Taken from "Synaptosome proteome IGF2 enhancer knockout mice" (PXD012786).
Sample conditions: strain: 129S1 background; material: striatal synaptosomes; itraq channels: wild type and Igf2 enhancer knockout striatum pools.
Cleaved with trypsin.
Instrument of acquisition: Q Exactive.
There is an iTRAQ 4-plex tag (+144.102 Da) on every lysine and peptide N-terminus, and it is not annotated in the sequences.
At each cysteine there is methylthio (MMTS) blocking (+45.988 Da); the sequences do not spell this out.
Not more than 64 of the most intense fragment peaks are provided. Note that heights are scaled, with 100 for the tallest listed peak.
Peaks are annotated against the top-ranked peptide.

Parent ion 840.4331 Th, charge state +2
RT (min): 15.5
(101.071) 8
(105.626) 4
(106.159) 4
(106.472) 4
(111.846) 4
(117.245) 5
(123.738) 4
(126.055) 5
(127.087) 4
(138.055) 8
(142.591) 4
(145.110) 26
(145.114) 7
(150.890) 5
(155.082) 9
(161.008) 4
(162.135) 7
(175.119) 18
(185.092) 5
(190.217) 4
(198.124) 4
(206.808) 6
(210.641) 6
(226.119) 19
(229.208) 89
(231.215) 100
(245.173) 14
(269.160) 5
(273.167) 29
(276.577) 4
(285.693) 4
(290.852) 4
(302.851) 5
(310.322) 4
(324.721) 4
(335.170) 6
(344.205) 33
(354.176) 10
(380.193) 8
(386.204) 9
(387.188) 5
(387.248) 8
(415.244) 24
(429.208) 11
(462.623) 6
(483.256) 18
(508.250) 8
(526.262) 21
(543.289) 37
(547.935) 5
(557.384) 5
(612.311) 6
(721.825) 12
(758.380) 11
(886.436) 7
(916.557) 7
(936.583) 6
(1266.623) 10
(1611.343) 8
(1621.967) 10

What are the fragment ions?
101.071 is imm. Q; 145.110 is whole tag; 175.119 is y1; 226.119 is APG internal; 245.173 is a1; 273.167 is b1; 344.205 is b2; 354.176 is PQQ internal; 380.193 is PGPQ internal; 387.248 is a3; 415.244 is b3; 429.208 is y4-NH3; 508.250 is PGPQQ internal; 526.262 is y5-NH3; 543.289 is y5; 758.380 is y7; 886.436 is y8

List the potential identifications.
QAAPGPQQSQPPSSR [0.99]

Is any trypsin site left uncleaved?
No missed sites.

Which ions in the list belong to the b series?
b1, b2 and b3.

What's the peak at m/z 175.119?
At m/z 175.119 the ion is y1, which denotes the last residue (R), charge 1+.